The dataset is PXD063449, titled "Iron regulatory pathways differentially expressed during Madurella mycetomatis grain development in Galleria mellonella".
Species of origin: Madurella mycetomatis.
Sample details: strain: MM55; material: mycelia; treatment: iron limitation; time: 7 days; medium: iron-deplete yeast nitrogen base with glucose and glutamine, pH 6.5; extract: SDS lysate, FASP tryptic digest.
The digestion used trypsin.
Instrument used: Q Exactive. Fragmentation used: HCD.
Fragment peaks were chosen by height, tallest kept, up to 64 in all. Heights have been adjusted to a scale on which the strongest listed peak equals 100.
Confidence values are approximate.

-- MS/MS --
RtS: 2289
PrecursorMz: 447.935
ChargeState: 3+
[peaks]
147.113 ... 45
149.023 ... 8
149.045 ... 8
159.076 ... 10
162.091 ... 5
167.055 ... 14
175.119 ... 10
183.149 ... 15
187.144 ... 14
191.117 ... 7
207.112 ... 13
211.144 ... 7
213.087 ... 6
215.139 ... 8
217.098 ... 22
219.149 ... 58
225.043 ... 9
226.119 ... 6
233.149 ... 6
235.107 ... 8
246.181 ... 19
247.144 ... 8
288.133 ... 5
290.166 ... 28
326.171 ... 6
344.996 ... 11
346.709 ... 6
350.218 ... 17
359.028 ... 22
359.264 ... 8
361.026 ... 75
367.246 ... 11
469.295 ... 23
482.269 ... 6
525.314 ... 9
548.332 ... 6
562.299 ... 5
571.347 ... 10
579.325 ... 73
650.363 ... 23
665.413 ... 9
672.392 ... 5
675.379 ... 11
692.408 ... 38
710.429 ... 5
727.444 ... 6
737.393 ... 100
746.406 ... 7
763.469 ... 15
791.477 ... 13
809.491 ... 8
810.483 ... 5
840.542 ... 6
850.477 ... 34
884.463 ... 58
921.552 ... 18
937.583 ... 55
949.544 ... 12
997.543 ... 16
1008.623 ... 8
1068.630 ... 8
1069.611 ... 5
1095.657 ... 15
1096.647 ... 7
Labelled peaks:
* 147.113 = y1 +K
* 246.181 = y2 +V
* 359.264 = y3 +I
* 571.347 = y5 +PD
* 727.444 = y6 +R
* 840.542 = y7 +I
* 937.583 = y8 +P
* 469.295 = y8(2+)
* 1008.623 = y9 +A
* 1095.657 = y10 +S
* 548.332 = y10(2+)
* 247.144 = b2 +VF
* 710.429 = y6-NH3
* 219.149 = a2
* 326.171 = internal PDI
* 367.246 = internal PIR
* 482.269 = internal IRPD
* 579.325 = internal PIRPD
* 692.408 = internal PIRPDI
Candidate peptides:
- VFSAPIRPDIVK 0.99
Modifications: none | Molecular formula: C63H104N16O16 | Matched intensity: 36% | Backbone bonds with an ion: 9 of 11 | Residues the ladder does not order: V1-F2, P8-D9